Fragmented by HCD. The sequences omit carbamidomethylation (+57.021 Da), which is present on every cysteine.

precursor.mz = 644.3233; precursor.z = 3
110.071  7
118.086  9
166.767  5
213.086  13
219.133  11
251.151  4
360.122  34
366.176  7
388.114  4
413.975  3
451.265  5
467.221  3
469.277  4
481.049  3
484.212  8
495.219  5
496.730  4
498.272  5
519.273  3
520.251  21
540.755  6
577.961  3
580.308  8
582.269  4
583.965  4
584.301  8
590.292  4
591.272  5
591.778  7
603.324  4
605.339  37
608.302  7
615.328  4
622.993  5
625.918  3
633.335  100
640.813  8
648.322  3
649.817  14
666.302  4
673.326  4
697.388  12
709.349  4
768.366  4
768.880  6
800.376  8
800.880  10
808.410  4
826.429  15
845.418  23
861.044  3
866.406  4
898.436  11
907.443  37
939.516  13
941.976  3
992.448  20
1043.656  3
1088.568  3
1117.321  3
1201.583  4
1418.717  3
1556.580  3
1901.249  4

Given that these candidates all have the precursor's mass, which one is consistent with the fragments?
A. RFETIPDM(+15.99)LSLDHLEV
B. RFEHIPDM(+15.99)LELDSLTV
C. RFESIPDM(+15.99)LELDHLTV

C; RFESIPDM(+15.99)LELDHLTV.

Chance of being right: 99%
Peaks accounted for:
imm. H: 110.071
y1: 118.086
PD internal: 213.086
y2: 219.133
HL internal: 251.151
PDM(+15.99) internal: 360.122
LDH internal: 366.176
y4-H2O: 451.265
DHLT internal: 467.221
y4: 469.277
ELDH internal: 495.219
b8++: 496.730
b4: 520.251
y5: 584.301
a5: 605.339
b5-H2O: 615.328
parent-CH4SO+++: 622.993
b5: 633.335
y11-H2O++: 640.813
y11++: 649.817
y6: 697.388
b13++: 800.376
b13++ 13C: 800.880
y7: 826.429
b7: 845.418
b15-H2O++: 898.436
b15++: 907.443
y8: 939.516
b8: 992.448
y10: 1201.583